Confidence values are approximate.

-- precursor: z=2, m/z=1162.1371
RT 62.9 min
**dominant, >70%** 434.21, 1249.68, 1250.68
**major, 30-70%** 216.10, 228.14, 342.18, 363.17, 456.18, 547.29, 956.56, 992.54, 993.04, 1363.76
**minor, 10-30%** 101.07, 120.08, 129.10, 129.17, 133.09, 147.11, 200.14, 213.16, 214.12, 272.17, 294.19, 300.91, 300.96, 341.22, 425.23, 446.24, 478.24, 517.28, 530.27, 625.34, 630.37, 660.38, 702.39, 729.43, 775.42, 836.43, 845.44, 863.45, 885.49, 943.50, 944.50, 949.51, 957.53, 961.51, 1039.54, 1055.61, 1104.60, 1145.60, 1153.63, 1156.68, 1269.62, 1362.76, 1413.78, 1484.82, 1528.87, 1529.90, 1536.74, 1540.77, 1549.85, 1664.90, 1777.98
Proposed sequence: TNFAIIDSVIPDKNVASLMFK
Confidence: 99%
Modifications: none
Formula: C106H171N25O31S
Precursor mass error: +13.0 ppm
Intensity explained: 41%
Bond coverage: 11 of 20
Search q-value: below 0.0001
Stretches of unproven order: T1-N2, D7-V9, P11-A16, S17-L18
Peaks accounted for:
mz,ion
147.11,y1
294.19,y2
425.23,y3
625.34,y5
1249.68,y11
1362.76,y12
216.10,b2
363.17,b3
434.21,b4
547.29,b5
660.38,b6
961.51,b9
129.10,y1-H2O
943.50,b9-H2O
1153.63,b11-H2O
446.24,internal NFAI
120.08,immonium F
1250.68,y11 iso1
1363.76,y12 iso1

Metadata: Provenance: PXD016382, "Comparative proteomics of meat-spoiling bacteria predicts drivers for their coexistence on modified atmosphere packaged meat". Enzyme: trypsin. Instrument: Q Exactive HF-X (fragmentation by HCD).